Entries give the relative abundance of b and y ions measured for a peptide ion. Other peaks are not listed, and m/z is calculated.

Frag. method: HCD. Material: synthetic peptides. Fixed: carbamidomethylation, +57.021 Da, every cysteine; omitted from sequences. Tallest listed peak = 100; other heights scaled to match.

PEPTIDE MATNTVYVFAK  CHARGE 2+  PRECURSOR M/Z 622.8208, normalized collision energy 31
147.113 100 y1
203.085 23 b2
627.350 17 y5
365.218 16 y3
827.466 15 y7
471.258 15 y8^2
941.509 11 y8
1042.557 10 y9
218.150 8 y2
304.133 8 b3
1113.594 5 y10
726.419 5 y6
414.237 3 y7^2
880.423 1 b8
418.175 1 b4
519.223 1 b5
1098.529 1 b10
557.301 1 y10^2

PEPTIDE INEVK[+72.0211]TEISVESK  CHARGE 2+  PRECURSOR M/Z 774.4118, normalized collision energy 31
357.177 100 b3
228.134 87 b2
892.462 83 y8
1092.578 81 y9
549.288 55 y5
1191.647 42 y10
791.415 32 y7
234.145 30 y2
363.187 29 y3
662.372 26 y6
1320.689 23 y11
462.256 21 y4
147.113 18 y1
456.245 13 b4
656.361 8 b5
596.327 7 y10^2
546.793 5 y9^2
1434.732 5 y12
701.359 3 b12^2
593.322 3 b10^2
886.452 1 b7
500.271 1 b8^2
1314.679 1 b11

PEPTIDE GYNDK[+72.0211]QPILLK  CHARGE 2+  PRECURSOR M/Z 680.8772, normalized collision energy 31
583.418 100 y5
147.113 82 y1
373.281 58 y3
260.197 51 y2
221.092 40 b2
1026.619 39 y8
911.592 32 y7
711.476 27 y6
1140.662 18 y9
450.162 17 b4
335.135 14 b3
652.366 13 y10^2
570.835 9 y9^2
486.365 8 y4
778.337 8 b6
1101.557 4 b9
513.813 3 y8^2
438.198 2 b7^2
650.278 2 b5
456.300 2 y7^2
551.282 1 b9^2

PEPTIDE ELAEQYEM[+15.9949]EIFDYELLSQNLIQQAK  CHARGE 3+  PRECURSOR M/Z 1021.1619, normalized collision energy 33
1029.569 100 y9
474.267 74 y4
587.351 48 y5
1139.456 45 b9
814.478 43 y7
346.208 40 y3
147.113 37 y1
243.134 34 b2
1142.653 33 y10
1252.540 25 b10
1514.635 23 b12
863.378 19 b7
443.214 18 b4
218.150 18 y2
734.336 17 b6
571.272 17 b5
700.435 14 y6
314.171 12 b3

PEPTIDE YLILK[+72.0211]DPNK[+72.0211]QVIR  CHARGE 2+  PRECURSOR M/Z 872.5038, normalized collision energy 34
926.542 100 y7
277.155 49 b2
1041.569 28 y8
1241.685 20 y9
1354.769 16 y10
175.119 16 y1
390.239 11 b3
1467.853 5 y11
288.203 4 y2
387.271 3 y3
715.446 3 y5
463.775 3 y7^2
829.489 3 y6
515.330 3 y4

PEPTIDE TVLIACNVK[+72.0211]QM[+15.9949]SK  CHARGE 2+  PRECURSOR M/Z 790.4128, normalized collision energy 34
201.123 100 b2
314.207 92 b3
147.113 31 y1
709.355 27 y5
922.466 14 y7
381.180 13 y3
509.239 13 y4
234.145 8 y2
427.292 6 b4